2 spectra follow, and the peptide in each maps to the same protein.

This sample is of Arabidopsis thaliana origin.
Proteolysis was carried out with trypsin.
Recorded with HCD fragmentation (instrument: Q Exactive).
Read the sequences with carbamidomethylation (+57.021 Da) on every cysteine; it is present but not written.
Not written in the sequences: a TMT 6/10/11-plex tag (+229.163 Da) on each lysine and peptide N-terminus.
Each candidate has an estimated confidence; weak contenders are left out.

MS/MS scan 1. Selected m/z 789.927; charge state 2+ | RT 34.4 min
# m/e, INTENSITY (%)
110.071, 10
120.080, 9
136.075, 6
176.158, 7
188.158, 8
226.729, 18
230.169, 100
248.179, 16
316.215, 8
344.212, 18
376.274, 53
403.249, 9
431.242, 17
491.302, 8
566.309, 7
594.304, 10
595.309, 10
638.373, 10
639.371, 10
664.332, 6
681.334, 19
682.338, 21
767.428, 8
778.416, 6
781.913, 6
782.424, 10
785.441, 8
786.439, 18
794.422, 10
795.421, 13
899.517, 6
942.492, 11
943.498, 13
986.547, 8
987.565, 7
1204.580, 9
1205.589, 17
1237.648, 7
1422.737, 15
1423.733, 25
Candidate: NSYSIFFDK
Confidence: very high, 99%
Fragment matches: imm. F (120.080), imm. Y (136.075), intact tag (230.169), a_1 (316.215), b_1 (344.212), y_1 (376.274), a_2 (403.249), b_2 (431.242), y_2 (491.302), a_3 (566.309), b_3 (594.304), y_3 (638.373), b_4 (681.334), y_4-H2O (767.428), y_4 (785.441), b_5 (794.422)

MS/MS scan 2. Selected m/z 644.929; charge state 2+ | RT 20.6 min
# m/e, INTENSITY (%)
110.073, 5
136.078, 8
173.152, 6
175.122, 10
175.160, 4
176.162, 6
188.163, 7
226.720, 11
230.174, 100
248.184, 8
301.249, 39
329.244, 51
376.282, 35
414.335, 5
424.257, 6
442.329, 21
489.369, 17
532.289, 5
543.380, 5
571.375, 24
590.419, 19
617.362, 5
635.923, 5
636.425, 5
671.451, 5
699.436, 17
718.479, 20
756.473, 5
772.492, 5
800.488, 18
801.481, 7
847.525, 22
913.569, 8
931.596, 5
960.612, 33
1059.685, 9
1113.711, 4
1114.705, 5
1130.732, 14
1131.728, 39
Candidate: VIEQTLK
Confidence: very high, 99%
Fragment matches: intact tag (230.174), a_1 (301.249), b_1 (329.244), y_1 (376.282), a_2 (414.335), b_2 (442.329), y_2 (489.369), a_3 (543.380), b_3 (571.375), y_3 (590.419), parent-H2O 2+ (635.923), parent-H2O 2+ isotope (636.425), b_4 (699.436), y_4 (718.479), a_5 (772.492), b_5 (800.488), b_5 isotope (801.481), y_5 (847.525), b_6 (913.569), y_6 (960.612)

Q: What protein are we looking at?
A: Acetyl-coenzyme A carboxylase carboxyl transferase subunit beta, chloroplastic (accD, P56765).

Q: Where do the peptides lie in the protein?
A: NSYSIFFDK (92-100), VIEQTLK (435-441).

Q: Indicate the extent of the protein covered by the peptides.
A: They account for 16 of the protein's 488 residues (3%).